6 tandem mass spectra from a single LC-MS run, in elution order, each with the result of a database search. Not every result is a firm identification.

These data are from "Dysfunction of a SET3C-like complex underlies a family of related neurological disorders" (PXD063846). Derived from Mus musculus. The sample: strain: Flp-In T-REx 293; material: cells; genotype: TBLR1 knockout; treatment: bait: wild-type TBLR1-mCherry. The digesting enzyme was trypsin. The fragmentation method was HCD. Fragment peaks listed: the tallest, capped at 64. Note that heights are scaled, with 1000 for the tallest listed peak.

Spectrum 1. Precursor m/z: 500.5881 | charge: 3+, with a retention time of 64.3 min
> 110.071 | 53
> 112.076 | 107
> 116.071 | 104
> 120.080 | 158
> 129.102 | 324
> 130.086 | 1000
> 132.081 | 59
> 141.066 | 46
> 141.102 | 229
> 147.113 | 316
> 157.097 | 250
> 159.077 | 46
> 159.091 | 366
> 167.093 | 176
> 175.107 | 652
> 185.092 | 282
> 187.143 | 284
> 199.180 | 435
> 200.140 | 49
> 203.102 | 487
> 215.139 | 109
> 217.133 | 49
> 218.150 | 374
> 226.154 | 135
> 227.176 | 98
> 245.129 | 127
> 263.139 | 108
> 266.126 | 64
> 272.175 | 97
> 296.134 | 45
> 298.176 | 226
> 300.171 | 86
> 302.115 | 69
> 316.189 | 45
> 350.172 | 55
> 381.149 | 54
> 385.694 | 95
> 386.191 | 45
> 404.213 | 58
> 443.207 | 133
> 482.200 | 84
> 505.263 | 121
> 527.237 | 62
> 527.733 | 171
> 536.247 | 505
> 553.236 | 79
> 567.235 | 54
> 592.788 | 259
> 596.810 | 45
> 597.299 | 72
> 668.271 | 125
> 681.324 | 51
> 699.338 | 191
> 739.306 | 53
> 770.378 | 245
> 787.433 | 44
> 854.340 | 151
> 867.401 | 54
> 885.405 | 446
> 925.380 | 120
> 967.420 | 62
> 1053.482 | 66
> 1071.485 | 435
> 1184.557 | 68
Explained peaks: 110.071 = imm H; 129.102 = y1-H2O; 130.086 = y1-NH3; 141.066 = internal TG-H2O; 147.113 = y1; 159.077 = internal TG; 159.091 = imm W; 175.107 = a2; 185.092 = b2-H2O; 187.143 = internal TI-CO; 199.180 = internal II-CO; 200.140 = y2-H2O; 203.102 = b2; 215.139 = internal TI; 218.150 = y2; 227.176 = internal II; 266.126 = internal AH(cam); 272.175 = internal IW-CO; 296.134 = internal H(cam)T; 298.176 = b3-H2O; 300.171 = internal IW; 302.115 = internal WD; 316.189 = b3; 350.172 = y6²⁺; 381.149 = internal DAH(cam); 385.694 = y7²⁺; 404.213 = y4; 443.207 = y8²⁺; 482.200 = internal DAH(cam)T; 505.263 = y5; 527.237 = y9-H2O²⁺; 527.733 = y9-NH3²⁺; 536.247 = y9²⁺; 592.788 = y10²⁺; 681.324 = y6-H2O; 699.338 = y6; 770.378 = y7; 867.401 = y8-H2O; 885.405 = y8; 1053.482 = y9-H2O; 1071.485 = y9
Best candidate: TTIIWDAH(cam)TGEAK (confidence 90%)
Modifications: carbamidomethylation on H8
Theoretical neutral mass: 1498.7416 Da
Backbone bonds with an ion: 10 of 12
Neutral mass: 1498.742 Da

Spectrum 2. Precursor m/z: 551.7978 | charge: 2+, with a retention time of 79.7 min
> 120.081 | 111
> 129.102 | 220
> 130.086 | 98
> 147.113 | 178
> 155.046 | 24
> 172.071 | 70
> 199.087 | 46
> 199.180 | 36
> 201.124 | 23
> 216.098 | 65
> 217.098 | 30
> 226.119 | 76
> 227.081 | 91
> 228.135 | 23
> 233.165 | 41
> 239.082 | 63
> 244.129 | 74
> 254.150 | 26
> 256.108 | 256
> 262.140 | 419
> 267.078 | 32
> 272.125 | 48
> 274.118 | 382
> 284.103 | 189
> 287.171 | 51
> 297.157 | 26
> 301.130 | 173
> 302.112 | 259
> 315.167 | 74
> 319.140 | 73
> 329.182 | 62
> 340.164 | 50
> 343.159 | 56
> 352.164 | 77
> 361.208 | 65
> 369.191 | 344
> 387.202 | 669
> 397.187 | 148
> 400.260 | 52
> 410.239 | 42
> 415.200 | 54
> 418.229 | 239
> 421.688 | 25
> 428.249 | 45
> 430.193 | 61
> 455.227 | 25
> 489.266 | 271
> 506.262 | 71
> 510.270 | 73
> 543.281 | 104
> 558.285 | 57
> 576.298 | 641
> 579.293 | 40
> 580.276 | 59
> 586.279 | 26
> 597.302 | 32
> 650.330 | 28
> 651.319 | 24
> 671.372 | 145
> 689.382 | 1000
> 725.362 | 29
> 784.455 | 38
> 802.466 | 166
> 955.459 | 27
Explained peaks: no assignments
Best candidate: no reliable match
Neutral mass: 1101.581 Da

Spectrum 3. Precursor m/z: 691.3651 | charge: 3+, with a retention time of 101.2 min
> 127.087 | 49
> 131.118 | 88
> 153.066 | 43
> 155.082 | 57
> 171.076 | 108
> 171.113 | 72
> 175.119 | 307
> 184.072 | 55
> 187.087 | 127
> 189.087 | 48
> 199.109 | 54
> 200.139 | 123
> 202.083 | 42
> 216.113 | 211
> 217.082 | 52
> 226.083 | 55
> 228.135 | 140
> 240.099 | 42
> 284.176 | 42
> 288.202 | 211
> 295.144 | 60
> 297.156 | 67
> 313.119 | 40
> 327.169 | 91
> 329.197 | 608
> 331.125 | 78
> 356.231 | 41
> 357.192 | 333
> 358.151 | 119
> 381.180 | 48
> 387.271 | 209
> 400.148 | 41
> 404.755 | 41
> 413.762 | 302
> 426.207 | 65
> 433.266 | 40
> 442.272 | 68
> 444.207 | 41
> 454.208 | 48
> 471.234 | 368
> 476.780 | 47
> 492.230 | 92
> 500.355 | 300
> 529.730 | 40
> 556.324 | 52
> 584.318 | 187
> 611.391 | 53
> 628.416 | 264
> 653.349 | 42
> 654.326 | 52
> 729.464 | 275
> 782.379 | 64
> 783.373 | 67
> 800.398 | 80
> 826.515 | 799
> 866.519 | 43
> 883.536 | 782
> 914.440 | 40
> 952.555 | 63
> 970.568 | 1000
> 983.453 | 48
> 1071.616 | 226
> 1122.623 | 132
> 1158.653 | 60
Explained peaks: 127.087 = internal GP-CO; 155.082 = internal GP; 171.076 = internal ST-H2O; 171.113 = b1; 175.119 = y1; 184.072 = internal NS-H2O; 189.087 = internal ST; 199.109 = internal PT; 200.139 = internal NL-CO; 202.083 = internal NS; 217.082 = internal SE; 228.135 = internal NL; 288.202 = y2; 327.169 = internal PTQ; 329.197 = a2; 331.125 = internal SEN; 356.231 = y6-H2O²⁺; 357.192 = b2; 387.271 = y3; 404.755 = y7-H2O²⁺; 413.762 = y7²⁺; 433.266 = y8-H2O²⁺; 442.272 = y8²⁺; 444.207 = internal NLSE; 454.208 = b3-NH3; 471.234 = b3; 476.780 = y9-H2O²⁺; 500.355 = y4; 556.324 = a4; 584.318 = b4; 611.391 = y5-NH3; 628.416 = y5; 653.349 = b5-H2O; 654.326 = b5-NH3; 729.464 = y6; 782.379 = b6-H2O; 783.373 = b6-NH3; 800.398 = b6; 826.515 = y7; 866.519 = y8-NH3; 883.536 = y8; 914.440 = b7; 952.555 = y9-H2O; 970.568 = y9; 983.453 = b8-H2O; 1071.616 = y10; 1158.653 = y11
Best candidate: (cam)-IWNLSENSTSGPTQLVLR (confidence 85%) / something else (confidence 15%)
Modifications: carbamidomethylation on the N-terminus
Theoretical neutral mass: 2071.0698 Da
Backbone bonds with an ion: 16 of 17
Taxon: Mus musculus
Neutral mass: 2071.073 Da

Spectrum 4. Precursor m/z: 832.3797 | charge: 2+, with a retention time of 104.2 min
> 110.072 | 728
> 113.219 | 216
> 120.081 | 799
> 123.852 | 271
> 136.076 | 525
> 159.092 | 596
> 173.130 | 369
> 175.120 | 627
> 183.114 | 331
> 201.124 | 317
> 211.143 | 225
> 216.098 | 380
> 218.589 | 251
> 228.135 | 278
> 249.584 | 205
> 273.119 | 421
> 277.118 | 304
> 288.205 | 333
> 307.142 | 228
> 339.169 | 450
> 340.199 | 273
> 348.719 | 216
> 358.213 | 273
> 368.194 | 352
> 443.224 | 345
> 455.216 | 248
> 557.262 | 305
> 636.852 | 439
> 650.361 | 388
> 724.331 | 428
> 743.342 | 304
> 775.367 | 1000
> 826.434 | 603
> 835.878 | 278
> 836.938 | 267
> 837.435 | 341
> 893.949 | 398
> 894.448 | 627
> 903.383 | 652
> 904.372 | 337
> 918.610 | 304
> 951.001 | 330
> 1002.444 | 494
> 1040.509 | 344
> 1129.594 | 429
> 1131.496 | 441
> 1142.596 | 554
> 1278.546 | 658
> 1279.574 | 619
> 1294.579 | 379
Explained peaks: 120.081 = imm F; 159.092 = imm W; 216.098 = b3; 228.135 = internal GGI; 273.119 = b4; 368.194 = b5-H2O; 443.224 = y5; 557.262 = y6; 743.342 = y7; 903.383 = y8; 1002.444 = y9; 1131.496 = y10; 1278.546 = y11
Best candidate: GTGGIFEVC(cam)WNAAGD(-h2o)K (confidence 85%) / something else (confidence 15%)
Modifications: carbamidomethylation on C9 and dehydration on D15
Theoretical neutral mass: 1662.7460 Da
Backbone bonds with an ion: 9 of 15
Taxon: Mus musculus
Neutral mass: 1662.745 Da

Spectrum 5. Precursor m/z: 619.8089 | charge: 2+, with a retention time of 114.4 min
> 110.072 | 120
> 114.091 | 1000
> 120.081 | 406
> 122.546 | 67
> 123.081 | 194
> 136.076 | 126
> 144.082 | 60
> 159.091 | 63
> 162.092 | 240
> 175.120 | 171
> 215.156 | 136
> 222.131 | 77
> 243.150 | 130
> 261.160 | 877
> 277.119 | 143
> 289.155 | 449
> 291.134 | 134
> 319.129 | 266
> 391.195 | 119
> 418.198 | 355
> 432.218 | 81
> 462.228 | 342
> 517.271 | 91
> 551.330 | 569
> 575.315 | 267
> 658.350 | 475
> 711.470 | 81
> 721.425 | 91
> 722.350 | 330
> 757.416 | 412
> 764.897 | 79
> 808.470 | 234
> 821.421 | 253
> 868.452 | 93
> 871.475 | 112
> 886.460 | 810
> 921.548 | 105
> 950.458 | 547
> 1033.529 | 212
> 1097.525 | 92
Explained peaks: 114.091 = a1; 120.081 = imm F; 175.120 = y1; 261.160 = a2; 277.119 = internal FE; 289.155 = b2; 391.195 = y3; 418.198 = b3; 462.228 = y4; 517.271 = b4; 575.315 = y5; 658.350 = y6-CH4SO; 722.350 = y6; 757.416 = y7-CH4SO; 821.421 = y7; 886.460 = y8-CH4SO; 950.458 = y8; 1033.529 = y9-CH4SO; 1097.525 = y9
Best candidate: (ac)-VFEVM(ox)LATDR (confidence 85%) / something else (confidence 15%)
Modifications: acetylation on the N-terminus and oxidation on M5
Theoretical neutral mass: 1237.6013 Da
Backbone bonds with an ion: 8 of 9
Taxon: Mus musculus
Neutral mass: 1237.603 Da

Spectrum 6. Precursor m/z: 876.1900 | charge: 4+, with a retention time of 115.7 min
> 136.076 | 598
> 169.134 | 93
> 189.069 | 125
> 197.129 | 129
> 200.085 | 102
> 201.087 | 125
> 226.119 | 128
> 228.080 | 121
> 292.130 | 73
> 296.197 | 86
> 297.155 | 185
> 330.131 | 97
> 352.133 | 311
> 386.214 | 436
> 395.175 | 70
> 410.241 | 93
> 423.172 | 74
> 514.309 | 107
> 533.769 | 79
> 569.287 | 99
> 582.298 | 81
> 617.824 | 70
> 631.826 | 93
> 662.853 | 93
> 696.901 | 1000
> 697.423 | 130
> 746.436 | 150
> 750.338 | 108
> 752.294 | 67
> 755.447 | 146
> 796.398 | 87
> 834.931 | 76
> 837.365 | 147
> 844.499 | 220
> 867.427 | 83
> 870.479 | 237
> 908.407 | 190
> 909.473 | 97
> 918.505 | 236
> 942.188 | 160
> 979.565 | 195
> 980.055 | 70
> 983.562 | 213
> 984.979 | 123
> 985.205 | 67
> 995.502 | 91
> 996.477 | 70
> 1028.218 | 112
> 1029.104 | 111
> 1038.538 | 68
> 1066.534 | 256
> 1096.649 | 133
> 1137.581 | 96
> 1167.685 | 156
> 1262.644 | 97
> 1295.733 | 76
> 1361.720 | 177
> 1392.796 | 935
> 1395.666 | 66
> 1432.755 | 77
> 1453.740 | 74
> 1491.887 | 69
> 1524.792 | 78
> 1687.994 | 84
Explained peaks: 662.853 = b12²⁺; 750.338 = y8; 834.931 = b15²⁺; 837.365 = y9; 908.407 = y10; 984.979 = b17²⁺
Best candidate: AVVLRGHESEVFIC(cam)AWNPVSDLLASGSGDSTAR isolated at M+1 (confidence 60%) / something else (confidence 40%)
Neutral mass: 3500.731 Da (M+1 peak)